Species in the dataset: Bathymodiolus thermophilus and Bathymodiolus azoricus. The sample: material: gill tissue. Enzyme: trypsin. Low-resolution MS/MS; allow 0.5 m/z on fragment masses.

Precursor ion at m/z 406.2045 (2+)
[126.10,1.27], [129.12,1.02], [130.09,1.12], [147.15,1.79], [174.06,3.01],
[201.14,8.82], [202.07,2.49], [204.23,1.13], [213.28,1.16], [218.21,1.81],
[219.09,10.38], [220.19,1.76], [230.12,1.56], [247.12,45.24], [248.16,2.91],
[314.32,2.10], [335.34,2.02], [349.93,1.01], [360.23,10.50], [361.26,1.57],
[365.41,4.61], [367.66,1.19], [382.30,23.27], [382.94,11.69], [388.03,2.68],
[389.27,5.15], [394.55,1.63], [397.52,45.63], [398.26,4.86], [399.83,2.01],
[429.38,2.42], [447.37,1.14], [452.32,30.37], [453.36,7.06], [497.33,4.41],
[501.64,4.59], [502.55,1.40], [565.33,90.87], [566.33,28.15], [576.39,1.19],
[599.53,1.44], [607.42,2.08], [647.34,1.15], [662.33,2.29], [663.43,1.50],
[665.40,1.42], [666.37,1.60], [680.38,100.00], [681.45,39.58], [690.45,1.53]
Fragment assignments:
365.41  y3 +FAK
452.32  y4 +S
565.33  y5 +L
680.38  y6 +D
247.12  b2 +MD
360.23  b3 +L
201.14  y2-NH3
662.33  y6-H2O
219.09  a2
397.52  parent-H2O^2
361.26  b3 M+1
453.36  y4 M+1
566.33  y5 M+1
681.45  y6 M+1
Likeliest peptide: MDLSFAK
Confidence: very high
Mods: none; Chemical formula: C36H58N8O11S; Mass error: -0.2 ppm; Bonds covered: 4 of 6; Order not shown by the fragments: F5-K7